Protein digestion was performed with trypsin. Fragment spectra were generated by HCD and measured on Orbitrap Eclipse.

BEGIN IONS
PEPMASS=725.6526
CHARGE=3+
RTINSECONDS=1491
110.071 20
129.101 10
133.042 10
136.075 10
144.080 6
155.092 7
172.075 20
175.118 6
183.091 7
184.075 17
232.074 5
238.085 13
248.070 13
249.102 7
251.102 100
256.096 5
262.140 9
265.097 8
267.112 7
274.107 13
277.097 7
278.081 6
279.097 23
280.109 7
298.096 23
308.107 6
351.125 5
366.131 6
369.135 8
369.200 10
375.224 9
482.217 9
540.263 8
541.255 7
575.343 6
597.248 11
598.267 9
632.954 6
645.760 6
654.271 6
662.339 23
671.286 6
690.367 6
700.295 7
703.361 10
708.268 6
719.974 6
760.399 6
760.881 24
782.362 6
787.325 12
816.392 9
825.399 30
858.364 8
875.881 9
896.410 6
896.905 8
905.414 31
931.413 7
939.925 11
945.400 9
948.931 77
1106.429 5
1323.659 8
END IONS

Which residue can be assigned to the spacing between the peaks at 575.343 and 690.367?
A difference of 115.024 is observed; it matches aspartate (D), residue mass 115.027.

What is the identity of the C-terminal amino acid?
K, lysine.

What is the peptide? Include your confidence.
DYSC(+57.02)EDTNDEKKDSILDK, 0.99

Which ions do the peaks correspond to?
129.10 -> y1-H2O | 133.04 -> Imm-C(cam) | 136.08 -> Imm-Y | 248.07 -> SC(+57.02) internal | 251.10 -> a2 | 262.14 -> y2 | 279.10 -> b2 | 366.13 -> b3 | 375.22 -> y3 | 575.34 -> y5 | 632.95 -> y16+++ | 690.37 -> y6 | 703.36 -> y12++ | 719.97 -> precursor-NH3+++ | 760.88 -> y13++ | 816.39 -> y14-H2O++ | 825.40 -> y14++ | 896.41 -> y15-H2O++ | 896.91 -> y15-NH3++ | 905.41 -> y15++ | 939.93 -> y16-H2O++ | 948.93 -> y16++